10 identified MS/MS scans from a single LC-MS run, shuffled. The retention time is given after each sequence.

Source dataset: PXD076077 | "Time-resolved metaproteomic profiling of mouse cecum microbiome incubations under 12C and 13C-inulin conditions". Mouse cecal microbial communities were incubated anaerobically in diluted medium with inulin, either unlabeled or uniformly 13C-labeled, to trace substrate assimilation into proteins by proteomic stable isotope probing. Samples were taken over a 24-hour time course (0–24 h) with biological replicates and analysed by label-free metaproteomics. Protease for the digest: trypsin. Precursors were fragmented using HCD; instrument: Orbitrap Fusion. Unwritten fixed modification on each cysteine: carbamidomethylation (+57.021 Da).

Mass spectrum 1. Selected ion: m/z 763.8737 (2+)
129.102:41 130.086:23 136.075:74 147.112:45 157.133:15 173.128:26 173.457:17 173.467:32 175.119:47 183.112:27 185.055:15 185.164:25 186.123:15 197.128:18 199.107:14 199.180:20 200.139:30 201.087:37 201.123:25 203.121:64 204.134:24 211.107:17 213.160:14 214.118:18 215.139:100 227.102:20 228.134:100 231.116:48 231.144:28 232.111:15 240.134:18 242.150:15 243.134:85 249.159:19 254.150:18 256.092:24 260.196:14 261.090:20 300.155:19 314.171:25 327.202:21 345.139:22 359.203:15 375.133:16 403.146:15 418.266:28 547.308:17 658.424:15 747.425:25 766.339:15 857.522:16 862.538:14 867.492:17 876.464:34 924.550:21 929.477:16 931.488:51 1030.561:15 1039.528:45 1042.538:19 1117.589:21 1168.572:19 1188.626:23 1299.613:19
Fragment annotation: 129.10 [y1-H2O]; 130.09 [y1-NH3]; 136.08 [imm. Y]; 147.11 [y1]; 200.14 [a2]; 211.11 [b2-NH3]; 228.13 [b2]; 260.20 [y2]; 300.16 [internal IEG]; 375.13 [internal NME]; 418.27 [y4]; 547.31 [y5]; 747.43 [y7]; 876.46 [y8]; 1039.53 [y9]; 1168.57 [y10]; 1299.61 [y11]
Possible sequences:
  INMEYESIEGTIK (confidence 0.99)
RT (min): 48.5

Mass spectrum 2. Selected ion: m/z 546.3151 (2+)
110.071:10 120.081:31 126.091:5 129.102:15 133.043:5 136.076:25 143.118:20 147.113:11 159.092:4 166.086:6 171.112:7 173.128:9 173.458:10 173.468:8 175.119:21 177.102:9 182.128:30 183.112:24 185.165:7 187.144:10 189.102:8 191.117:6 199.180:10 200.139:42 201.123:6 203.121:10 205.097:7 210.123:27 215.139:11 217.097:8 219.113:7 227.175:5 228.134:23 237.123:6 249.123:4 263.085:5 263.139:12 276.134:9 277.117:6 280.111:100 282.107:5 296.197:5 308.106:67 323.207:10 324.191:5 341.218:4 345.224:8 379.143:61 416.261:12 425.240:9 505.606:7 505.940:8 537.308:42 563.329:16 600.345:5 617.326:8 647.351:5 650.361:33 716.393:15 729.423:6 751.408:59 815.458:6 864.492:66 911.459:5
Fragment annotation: 120.08 [imm. F]; 175.12 [y1]; 200.14 [a2]; 210.12 [b2-H2O]; 228.13 [b2]; 276.13 [internal FAG]; 323.21 [b3-H2O]; 324.19 [b3-NH3]; 341.22 [b3]; 345.22 [y3]; 416.26 [y4]; 425.24 [b4-NH3]; 537.31 [p-H2O++]; 563.33 [y5]; 650.36 [y6]; 751.41 [y7]; 864.49 [y8]
Possible sequences:
  QVITSFAGLR (confidence 0.99)
RT (min): 42.4

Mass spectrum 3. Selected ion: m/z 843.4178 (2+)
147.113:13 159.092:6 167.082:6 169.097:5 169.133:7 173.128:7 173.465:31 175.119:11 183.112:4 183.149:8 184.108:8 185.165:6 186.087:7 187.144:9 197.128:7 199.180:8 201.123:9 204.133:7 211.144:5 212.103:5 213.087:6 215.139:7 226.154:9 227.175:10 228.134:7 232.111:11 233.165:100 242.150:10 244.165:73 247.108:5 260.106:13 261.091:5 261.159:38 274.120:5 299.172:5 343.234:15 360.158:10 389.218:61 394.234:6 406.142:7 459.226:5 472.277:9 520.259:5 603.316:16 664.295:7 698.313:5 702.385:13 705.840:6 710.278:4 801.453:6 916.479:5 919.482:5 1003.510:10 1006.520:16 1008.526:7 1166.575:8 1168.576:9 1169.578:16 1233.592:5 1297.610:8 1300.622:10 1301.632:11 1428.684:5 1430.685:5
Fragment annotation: 147.11 [y1]; 169.13 [internal VP-CO]; 197.13 [internal VP]; 226.15 [y2-H2O]; 233.17 [a2]; 242.15 [internal IQ]; 244.17 [y2]; 261.09 [internal ME]; 261.16 [b2]; 343.23 [y3]; 360.16 [internal VME]; 389.22 [b3]; 459.23 [internal VVME]; 472.28 [y4]; 603.32 [y5]; 702.39 [y6]; 801.45 [y7]; 916.48 [y8]; 1003.51 [y9]; 1297.61 [y11]
Possible sequences:
  FIQM[Oxidation]FSDVVMEVPK (confidence 0.99)
RT (min): 66.3

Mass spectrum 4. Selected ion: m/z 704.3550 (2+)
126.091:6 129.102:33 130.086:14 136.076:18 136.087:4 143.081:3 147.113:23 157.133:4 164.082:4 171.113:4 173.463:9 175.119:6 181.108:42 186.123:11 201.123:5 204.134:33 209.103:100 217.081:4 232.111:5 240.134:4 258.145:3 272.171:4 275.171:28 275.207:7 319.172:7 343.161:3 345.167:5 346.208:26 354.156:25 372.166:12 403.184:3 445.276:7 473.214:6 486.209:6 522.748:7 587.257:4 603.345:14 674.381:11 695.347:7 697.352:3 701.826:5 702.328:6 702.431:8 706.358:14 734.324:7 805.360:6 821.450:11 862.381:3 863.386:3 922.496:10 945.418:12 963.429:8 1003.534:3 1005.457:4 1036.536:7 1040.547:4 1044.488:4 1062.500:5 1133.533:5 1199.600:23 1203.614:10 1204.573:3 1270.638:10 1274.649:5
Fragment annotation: 129.10 [y1-H2O]; 130.09 [y1-NH3]; 136.08 [imm. Y]; 143.08 [internal AA]; 147.11 [y1]; 171.11 [internal VA]; 181.11 [a2]; 186.12 [y2-H2O]; 201.12 [internal TV]; 204.13 [y2]; 209.10 [b2]; 258.15 [y3-NH3]; 275.17 [y3]; 346.21 [y4]; 354.16 [b3-H2O]; 372.17 [b3]; 403.18 [b7++]; 445.28 [y5]; 473.21 [b9-H2O++]; 486.21 [b4]; 522.75 [b10-H2O++]; 587.26 [b5]; 603.35 [y7]; 674.38 [y8]; 695.35 [p-H2O++]; 734.32 [b6]; 805.36 [b7]; 821.45 [y9]; 862.38 [b8]; 863.39 [b8 iso1]; 922.50 [y10]; 945.42 [b9-H2O]; 963.43 [b9]; 1036.54 [y11]; 1044.49 [b10-H2O]; 1062.50 [b10]; 1133.53 [b11]; 1199.60 [y12]; 1204.57 [b12]; 1270.64 [y13]
Possible sequences:
  HAYNTFAGTVAAGK (confidence 0.99)
RT (min): 19.3

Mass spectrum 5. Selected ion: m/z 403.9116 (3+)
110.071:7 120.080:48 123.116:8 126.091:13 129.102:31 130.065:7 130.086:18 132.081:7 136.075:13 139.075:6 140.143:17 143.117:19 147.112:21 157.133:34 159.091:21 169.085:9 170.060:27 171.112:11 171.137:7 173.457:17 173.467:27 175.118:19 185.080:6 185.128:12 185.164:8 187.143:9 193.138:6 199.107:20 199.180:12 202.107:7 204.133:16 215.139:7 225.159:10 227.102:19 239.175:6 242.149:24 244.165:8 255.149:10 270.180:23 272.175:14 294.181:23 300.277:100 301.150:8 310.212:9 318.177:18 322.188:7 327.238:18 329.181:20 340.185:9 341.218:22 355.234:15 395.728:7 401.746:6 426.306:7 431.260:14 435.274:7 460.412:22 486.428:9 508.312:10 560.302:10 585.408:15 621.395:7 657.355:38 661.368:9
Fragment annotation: 129.10 [y1-H2O]; 130.09 [y1-NH3]; 147.11 [y1]; 157.13 [a2]; 185.13 [b2]; 204.13 [y2]; 242.15 [b3]; 270.18 [internal GLV]; 301.15 [y3-NH3]; 318.18 [y3]; 327.24 [a4]; 329.18 [y6++]; 340.19 [internal PEL]; 355.23 [b4]; 431.26 [y4]; 560.30 [y5]; 657.36 [y6]
Possible sequences:
  AIGLVVPELNGK (confidence 0.99)
RT (min): 53.1

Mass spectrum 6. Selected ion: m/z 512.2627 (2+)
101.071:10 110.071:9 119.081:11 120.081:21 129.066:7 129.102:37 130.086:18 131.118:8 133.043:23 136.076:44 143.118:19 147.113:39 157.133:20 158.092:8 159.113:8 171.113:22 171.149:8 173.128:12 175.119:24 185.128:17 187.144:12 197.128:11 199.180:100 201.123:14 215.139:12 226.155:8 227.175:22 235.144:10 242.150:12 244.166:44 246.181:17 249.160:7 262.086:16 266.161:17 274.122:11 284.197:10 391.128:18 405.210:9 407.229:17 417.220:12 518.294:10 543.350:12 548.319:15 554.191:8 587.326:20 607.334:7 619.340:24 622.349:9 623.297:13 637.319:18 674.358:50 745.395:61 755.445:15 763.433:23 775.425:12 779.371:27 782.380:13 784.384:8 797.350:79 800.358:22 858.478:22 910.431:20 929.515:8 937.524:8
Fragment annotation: 129.10 [y1-H2O]; 130.09 [y1-NH3]; 133.04 [imm. C(cam)]; 136.08 [imm. Y]; 147.11 [y1]; 199.18 [a2]; 226.16 [y2-H2O]; 227.18 [b2]; 244.17 [y2]; 391.13 [internal CTE]; 407.23 [y3]; 554.19 [internal CTEY]; 637.32 [y5]; 797.35 [y6]; 910.43 [y7]
Possible sequences:
  LLCTEYPK (confidence 0.99)
RT (min): 20.6

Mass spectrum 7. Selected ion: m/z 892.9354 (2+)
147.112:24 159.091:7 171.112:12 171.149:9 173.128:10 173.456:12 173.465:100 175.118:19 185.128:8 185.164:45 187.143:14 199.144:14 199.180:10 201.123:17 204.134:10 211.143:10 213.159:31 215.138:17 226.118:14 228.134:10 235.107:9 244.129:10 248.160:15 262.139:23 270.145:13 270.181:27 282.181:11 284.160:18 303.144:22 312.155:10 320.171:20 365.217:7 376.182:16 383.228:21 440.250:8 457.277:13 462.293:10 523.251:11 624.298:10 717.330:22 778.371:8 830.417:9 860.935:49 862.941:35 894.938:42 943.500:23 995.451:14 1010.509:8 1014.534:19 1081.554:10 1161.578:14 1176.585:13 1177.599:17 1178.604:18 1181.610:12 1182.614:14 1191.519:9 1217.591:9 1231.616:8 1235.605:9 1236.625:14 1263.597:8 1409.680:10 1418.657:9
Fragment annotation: 147.11 [y1]; 244.13 [y2-H2O]; 262.14 [y2]; 303.14 [b2-NH3]; 320.17 [b2]; 376.18 [y3]; 523.25 [y4]; 624.30 [y5]; 717.33 [b6]; 778.37 [y7-CH4SO]; 830.42 [b7]; 860.94 [p-CH4SO++]; 943.50 [b8]; 1014.53 [b9]; 1161.58 [b10]; 1409.68 [b12]
Possible sequences:
  YRPNADIIAM[Oxidation]TFNDK (confidence 0.99)
RT (min): 43.6

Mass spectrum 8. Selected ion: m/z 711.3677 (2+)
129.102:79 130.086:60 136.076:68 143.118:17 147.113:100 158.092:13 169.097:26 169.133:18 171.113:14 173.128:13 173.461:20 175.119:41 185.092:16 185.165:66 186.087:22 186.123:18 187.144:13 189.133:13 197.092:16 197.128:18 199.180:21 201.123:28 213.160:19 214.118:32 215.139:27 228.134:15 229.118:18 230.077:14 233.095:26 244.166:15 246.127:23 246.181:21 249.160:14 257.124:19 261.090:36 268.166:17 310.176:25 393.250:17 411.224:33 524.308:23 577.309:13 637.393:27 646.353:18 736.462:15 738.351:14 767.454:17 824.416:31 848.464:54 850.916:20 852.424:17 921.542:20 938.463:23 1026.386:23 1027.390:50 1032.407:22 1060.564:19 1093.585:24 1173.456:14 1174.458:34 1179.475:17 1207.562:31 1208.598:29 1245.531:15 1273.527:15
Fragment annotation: 129.10 [y1-H2O]; 130.09 [y1-NH3]; 136.08 [imm. Y]; 147.11 [y1]; 186.12 [a2]; 197.09 [b2-NH3]; 214.12 [b2]; 230.08 [internal GDG]; 310.18 [y2]; 411.22 [y3]; 524.31 [y4]; 637.39 [y5]; 736.46 [y6]; 921.54 [y8]; 1093.59 [y10]
Possible sequences:
  VNDGDGQVLLTYK (confidence 0.99)
RT (min): 36.2

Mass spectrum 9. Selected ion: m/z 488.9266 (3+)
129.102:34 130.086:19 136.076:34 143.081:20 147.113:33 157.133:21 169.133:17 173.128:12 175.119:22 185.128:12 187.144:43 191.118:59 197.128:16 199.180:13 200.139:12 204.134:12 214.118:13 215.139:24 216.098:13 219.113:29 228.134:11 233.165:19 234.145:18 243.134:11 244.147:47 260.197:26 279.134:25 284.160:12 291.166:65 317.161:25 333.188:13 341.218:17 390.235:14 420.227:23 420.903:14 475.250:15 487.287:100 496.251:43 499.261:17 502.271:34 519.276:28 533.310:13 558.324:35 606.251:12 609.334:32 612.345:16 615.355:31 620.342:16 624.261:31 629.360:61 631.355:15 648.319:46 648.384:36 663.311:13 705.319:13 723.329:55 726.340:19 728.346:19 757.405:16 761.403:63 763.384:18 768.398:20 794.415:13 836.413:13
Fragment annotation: 129.10 [y1-H2O]; 130.09 [y1-NH3]; 147.11 [y1]; 204.13 [y2]; 215.14 [a2]; 243.13 [b2]; 244.15 [y5++]; 284.16 [internal PVS]; 291.17 [y3]; 390.24 [y4]; 487.29 [y5]; 558.32 [y6]; 606.25 [b5-H2O]; 624.26 [b5]; 629.36 [y7]; 705.32 [b6-H2O]; 723.33 [b6]; 836.41 [b7]
Possible sequences:
  ELHDEVIAAPVSGK (confidence 0.99)
RT (min): 24.5

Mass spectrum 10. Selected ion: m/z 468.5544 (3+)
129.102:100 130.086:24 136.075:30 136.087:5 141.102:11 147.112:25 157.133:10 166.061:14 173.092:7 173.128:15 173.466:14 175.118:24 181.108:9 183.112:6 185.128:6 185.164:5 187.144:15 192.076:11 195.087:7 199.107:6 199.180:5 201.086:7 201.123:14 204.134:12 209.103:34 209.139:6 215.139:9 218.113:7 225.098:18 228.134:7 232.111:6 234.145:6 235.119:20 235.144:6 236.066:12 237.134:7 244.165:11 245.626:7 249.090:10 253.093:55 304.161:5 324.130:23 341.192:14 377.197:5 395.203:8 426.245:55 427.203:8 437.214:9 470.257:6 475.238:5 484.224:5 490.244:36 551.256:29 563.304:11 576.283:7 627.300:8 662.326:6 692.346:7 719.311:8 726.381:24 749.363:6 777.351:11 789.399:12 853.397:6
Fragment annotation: 175.12 [y1]; 225.10 [a2]; 245.63 [y4++]; 253.09 [b2]; 324.13 [b3]; 395.20 [y7-CH4SO++]; 426.25 [y4-CH4SO]; 427.20 [y7++]; 437.21 [b4]; 484.22 [y8++]; 490.24 [y4]; 551.26 [b5]; 563.30 [y5-CH4SO]; 576.28 [y10++]; 627.30 [y5]; 692.35 [y6-CH4SO]; 777.35 [b7]; 789.40 [y7-CH4SO]; 853.40 [y7]
Possible sequences:
  DHALNPEHPAM[Oxidation]R (confidence 0.98)
RT (min): 10.0